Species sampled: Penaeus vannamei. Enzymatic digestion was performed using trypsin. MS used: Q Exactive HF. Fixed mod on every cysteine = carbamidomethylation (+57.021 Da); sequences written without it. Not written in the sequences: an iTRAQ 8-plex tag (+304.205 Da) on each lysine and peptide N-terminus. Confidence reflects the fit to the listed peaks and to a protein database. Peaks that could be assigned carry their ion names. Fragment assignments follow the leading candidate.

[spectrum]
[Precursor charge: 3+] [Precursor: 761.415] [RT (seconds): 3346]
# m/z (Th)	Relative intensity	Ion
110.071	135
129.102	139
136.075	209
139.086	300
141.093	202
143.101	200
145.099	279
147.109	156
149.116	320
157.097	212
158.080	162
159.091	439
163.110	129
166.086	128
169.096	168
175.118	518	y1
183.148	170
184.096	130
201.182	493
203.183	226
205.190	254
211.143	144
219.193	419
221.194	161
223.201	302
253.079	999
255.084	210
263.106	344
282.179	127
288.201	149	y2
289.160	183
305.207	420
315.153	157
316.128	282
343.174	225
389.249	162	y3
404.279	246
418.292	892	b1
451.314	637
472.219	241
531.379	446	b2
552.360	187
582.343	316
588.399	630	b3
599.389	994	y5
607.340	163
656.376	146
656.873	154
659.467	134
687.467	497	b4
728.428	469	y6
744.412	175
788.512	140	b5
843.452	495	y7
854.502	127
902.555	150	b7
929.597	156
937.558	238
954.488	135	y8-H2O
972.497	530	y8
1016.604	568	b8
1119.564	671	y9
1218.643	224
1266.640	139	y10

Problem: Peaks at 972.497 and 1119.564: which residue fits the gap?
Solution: The gap equals 147.067 and corresponds to phenylalanine (F), which has a residue mass of 147.068.

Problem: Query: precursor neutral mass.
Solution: That works out to 2281.223 Da: (m/z − 1.00728) × 3.

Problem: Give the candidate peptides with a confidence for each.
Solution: LLGVTGGNFFEDEPLTLR (prob. 0.99)

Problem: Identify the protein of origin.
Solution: Ig-like domain-containing protein (C7M84_009012, A0A3R7P174), residues 810 to 827.

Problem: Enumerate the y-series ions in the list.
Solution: y1, y2, y3, y5, y6, y7, y8, y9 and y10.

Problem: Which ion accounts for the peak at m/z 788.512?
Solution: That's b5 at m/z 788.512, in other words the first 5 residues (LLGVT), charge 1+.

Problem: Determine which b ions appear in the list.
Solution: b1, b2, b3, b4, b5, b7 and b8.